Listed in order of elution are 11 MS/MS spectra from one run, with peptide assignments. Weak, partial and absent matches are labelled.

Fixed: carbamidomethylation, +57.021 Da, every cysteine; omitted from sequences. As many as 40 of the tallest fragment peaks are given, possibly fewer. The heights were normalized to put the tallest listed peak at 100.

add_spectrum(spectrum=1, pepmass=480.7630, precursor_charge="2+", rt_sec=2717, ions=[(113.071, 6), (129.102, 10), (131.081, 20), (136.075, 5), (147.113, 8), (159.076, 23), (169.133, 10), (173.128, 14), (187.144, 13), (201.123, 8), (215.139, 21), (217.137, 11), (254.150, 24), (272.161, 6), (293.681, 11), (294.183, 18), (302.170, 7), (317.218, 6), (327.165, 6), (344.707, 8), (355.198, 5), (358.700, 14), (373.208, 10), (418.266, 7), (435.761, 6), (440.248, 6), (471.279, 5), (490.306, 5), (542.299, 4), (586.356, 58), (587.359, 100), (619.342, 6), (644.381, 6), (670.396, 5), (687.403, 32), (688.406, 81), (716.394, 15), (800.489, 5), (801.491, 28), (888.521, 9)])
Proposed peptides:
- IMPSASNLK (0.70)
Peaks accounted for: 147.113 = y1, 619.342 = y6, 716.394 = y7, 358.700 = y7++, 129.102 = y1-H2O, 217.137 = a2
Probable second peptide in the scan: ASITPATGIK/2 at m/z 479.78, with 159.076 = b2, 272.161 = b3, 317.218 = y3, 373.208 = b4, 418.266 = y4, 586.356 = y6, 687.403 = y7, 800.489 = y8

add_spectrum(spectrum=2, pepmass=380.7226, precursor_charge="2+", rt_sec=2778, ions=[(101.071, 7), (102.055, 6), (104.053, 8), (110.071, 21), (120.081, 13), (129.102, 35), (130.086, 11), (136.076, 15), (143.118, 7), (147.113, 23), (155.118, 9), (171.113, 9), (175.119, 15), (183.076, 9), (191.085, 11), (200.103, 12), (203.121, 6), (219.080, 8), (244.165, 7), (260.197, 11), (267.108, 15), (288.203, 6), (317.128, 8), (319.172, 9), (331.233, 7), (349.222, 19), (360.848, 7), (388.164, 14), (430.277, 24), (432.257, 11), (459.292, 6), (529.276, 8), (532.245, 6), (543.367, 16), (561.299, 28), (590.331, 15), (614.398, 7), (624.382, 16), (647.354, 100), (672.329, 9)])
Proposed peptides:
- IGMQALK (0.98)
Peaks accounted for: 147.113 = y1, 260.197 = y2, 331.233 = y3, 459.292 = y4, 590.331 = y5, 647.354 = y6, 171.113 = b2, 129.102 = y1-H2O, 130.086 = y1-NH3, 143.118 = a2, 317.128 = internal GMQ, 388.164 = internal GMQA, 101.071 = immonium Q, 104.053 = immonium M

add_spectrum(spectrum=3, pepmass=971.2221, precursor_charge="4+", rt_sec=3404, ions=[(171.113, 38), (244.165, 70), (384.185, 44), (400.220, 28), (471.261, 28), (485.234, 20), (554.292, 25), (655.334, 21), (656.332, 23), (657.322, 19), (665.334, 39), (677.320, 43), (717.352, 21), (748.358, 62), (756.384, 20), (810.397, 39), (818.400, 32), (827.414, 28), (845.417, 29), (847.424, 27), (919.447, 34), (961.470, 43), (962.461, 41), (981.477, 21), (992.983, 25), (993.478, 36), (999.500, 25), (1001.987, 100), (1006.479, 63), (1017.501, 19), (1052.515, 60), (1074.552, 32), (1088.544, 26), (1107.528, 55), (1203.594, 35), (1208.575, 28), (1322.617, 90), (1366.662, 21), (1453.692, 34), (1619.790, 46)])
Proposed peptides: unknown
Several fragments fit a peptide of similar m/z: TGTTQSYELNVAGGTDATR/2 at m/z 971.46, with 677.320 = y7, 748.358 = y8, 847.424 = y9, 961.470 = y10, 1074.552 = y11, 1203.594 = y12, 1322.617 = b13, 1366.662 = y13, 1453.692 = y14

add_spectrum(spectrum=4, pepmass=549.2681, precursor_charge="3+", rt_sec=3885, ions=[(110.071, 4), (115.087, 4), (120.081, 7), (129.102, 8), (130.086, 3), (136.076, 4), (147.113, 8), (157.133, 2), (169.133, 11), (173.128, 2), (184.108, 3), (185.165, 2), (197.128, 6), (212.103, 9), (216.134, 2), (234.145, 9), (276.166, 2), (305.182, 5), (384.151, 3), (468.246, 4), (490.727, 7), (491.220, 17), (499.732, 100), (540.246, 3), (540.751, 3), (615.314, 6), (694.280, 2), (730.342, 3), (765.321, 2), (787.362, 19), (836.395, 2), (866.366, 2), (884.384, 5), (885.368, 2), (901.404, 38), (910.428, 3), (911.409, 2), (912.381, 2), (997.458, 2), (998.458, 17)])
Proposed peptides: unassigned

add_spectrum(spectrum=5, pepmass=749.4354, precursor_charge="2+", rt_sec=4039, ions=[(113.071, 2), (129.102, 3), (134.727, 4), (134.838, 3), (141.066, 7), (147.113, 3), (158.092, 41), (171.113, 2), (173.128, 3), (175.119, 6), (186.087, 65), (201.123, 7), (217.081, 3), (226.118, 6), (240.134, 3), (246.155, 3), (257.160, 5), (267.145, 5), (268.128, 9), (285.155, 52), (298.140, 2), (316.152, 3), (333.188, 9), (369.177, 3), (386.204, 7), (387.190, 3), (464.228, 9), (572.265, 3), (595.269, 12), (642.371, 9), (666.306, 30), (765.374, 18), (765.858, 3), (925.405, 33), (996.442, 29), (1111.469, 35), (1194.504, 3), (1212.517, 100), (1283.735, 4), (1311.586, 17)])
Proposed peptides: unassigned

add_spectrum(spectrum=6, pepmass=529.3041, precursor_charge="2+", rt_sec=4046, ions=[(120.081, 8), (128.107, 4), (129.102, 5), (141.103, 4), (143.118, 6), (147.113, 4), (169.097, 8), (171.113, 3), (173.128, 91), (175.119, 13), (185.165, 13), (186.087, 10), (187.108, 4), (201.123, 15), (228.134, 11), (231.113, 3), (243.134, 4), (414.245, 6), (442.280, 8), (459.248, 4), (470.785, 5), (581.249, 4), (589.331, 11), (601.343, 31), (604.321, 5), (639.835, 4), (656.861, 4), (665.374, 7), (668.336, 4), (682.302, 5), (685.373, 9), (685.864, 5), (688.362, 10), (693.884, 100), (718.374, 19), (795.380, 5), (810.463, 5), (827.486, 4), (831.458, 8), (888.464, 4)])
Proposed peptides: no confident match

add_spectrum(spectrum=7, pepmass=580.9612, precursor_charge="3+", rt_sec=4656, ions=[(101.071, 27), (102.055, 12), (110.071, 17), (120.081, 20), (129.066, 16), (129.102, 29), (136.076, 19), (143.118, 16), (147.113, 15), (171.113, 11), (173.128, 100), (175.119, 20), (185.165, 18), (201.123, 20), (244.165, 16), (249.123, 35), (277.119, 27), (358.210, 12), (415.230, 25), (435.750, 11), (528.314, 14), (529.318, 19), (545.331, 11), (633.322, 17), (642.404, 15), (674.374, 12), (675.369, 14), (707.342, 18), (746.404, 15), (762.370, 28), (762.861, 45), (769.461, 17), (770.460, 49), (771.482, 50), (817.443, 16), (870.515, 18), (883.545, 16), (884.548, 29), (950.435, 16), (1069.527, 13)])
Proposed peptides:
- QLLDYTTEVSAMELK (0.55)
Peaks accounted for: 147.113 = y1, 633.322 = b5, 129.102 = y1-H2O, 101.071 = a1, 102.055 = immonium E, 136.076 = immonium Y
Probable second peptide in the scan: EFIGAIIGPGGK/2 at m/z 579.83, with 277.119 = b2, 358.210 = y4, 415.230 = y5, 528.314 = y6, 769.461 = y9

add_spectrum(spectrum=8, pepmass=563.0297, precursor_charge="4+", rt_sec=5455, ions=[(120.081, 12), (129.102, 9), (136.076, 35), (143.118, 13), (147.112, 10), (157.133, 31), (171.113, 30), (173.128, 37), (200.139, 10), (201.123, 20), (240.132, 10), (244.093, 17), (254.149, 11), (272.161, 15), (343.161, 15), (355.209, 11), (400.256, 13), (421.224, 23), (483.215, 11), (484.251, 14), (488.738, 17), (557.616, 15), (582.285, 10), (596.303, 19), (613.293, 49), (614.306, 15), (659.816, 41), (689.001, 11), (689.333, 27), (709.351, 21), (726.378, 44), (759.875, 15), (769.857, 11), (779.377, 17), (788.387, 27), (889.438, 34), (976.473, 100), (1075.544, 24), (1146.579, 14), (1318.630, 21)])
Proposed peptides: none found
Several fragments fit a peptide of similar m/z: IGTVGDAVSYIEEHAK/3 at m/z 563.62, with 147.112 = y1, 171.113 = b2, 272.161 = b3, 355.209 = y3, 484.251 = y4, 613.293 = y5, 726.378 = y6, 889.438 = y7, 976.473 = y8, 1075.544 = y9, 1146.579 = y10, 1318.630 = y12

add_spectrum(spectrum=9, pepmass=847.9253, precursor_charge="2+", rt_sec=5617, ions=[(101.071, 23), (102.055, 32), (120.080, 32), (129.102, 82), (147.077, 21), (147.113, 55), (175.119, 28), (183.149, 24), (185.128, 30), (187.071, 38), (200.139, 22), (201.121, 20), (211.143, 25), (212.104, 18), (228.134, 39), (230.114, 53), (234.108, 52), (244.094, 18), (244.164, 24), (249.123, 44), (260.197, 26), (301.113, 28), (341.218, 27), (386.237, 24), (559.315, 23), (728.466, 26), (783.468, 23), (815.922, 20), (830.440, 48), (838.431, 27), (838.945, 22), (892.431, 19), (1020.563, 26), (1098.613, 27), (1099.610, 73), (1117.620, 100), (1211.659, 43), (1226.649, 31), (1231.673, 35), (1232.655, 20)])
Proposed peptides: no confident match

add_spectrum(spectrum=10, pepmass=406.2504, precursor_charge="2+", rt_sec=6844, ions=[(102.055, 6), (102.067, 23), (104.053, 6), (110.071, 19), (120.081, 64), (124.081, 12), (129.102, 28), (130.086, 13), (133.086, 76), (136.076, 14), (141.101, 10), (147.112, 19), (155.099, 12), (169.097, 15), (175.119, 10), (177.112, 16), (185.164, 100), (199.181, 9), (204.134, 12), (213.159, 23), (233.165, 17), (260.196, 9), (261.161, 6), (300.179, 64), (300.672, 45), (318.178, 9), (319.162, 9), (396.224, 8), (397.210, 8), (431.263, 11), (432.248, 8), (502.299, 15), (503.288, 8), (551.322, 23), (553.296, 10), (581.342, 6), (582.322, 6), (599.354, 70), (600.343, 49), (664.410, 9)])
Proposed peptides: unassigned

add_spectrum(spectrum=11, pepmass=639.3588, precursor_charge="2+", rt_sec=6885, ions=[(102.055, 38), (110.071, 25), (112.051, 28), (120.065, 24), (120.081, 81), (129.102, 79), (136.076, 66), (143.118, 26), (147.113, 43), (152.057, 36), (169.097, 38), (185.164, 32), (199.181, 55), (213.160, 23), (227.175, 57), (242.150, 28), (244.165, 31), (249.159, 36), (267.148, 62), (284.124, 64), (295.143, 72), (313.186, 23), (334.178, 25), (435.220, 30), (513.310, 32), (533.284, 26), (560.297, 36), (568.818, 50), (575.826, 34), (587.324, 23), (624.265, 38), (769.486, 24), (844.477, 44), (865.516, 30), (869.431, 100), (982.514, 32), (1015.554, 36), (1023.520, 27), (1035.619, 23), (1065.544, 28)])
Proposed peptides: no confident match

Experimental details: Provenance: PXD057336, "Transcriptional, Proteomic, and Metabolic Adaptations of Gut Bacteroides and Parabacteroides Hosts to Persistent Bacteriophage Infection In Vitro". Proteins were cut into peptides with trypsin. Instrument: Orbitrap Exploris 480, HCD.